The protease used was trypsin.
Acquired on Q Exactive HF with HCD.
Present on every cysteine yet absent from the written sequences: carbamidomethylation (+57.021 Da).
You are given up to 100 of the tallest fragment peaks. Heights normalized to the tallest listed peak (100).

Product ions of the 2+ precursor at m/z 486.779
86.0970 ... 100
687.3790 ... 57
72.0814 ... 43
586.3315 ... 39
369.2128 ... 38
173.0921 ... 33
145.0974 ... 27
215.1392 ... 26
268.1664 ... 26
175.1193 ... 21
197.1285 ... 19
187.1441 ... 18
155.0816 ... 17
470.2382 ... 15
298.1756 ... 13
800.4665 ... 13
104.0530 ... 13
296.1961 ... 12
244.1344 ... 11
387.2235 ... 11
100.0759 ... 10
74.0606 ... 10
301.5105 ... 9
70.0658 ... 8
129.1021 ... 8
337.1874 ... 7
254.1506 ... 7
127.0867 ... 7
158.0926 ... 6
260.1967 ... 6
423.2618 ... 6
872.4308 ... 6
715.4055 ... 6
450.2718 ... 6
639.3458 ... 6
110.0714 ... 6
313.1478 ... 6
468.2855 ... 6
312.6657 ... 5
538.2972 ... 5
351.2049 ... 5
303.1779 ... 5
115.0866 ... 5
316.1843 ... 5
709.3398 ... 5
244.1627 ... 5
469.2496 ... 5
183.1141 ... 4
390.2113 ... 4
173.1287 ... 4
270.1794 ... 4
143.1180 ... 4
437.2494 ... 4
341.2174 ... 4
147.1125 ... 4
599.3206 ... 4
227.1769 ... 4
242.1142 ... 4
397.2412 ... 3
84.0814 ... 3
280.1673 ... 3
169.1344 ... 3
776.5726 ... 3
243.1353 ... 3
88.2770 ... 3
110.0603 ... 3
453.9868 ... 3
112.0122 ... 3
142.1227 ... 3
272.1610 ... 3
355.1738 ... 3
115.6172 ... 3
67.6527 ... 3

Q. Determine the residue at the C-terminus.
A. Arginine, symbol R.

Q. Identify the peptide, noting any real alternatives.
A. ATLTVPSGAR
Reliability: very high

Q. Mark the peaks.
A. 175.12 y1 | 303.18 y3 | 390.21 y4 | 244.13 y5^2 | 586.33 y6 | 687.38 y7 | 800.47 y8 | 173.09 b2 | 387.22 b4 | 158.09 y1-NH3 | 469.25 y5-H2O | 470.24 y5-NH3 | 155.08 b2-H2O | 268.17 b3-H2O | 369.21 b4-H2O | 468.29 b5-H2O | 145.10 a2 | 169.13 internal VP-CO | 187.14 internal TL-CO | 197.13 internal VP | 215.14 internal TL | 242.11 internal PSG | 280.17 internal TVP-H2O | 298.18 internal TVP | 316.18 internal TLT | 70.07 Imm-P | 72.08 Imm-V | 74.06 Imm-T | 86.10 Imm-L/I
Probably mixed in: HRGDSVGLTTVYR, 3+, precursor 487.59. Ions: 437.25 y3 | 538.30 y4 | 639.35 y5 | 709.34 b7